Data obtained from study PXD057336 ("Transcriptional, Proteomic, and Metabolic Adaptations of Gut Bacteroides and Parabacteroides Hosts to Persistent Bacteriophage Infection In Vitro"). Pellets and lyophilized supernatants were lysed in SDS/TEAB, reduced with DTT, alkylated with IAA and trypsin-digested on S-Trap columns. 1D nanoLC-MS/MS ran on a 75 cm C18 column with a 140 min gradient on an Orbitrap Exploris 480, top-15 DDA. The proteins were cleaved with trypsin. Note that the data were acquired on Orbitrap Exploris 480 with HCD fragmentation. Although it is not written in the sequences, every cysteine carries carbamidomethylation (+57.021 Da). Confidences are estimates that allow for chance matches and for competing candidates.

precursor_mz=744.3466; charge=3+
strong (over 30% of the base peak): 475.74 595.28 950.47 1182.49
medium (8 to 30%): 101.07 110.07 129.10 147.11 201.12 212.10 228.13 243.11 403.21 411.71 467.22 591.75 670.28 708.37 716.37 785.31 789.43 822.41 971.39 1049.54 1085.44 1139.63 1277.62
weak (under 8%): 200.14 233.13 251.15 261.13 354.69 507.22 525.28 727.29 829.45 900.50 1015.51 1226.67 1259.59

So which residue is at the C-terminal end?
It is lysine (K).

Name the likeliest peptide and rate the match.
HLESQLNQVPNWDYCAEK
Match probability: 0.99

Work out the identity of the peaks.
mz,ion
101.07,imm Q
110.07,imm H
129.10,y1-H2O
147.11,y1
200.14,internal LN-CO
212.10,internal PN
228.13,internal LN
243.11,internal NQ
251.15,b2
354.69,b6^2+
411.71,b7^2+
467.22,b4
475.74,b8^2+
507.22,y4
525.28,b9^2+
591.75,y9^2+
595.28,b5
670.28,y5
708.37,b6
785.31,y6
822.41,b7
950.47,b8
971.39,y7
1049.54,b9
1085.44,y8
1182.49,y9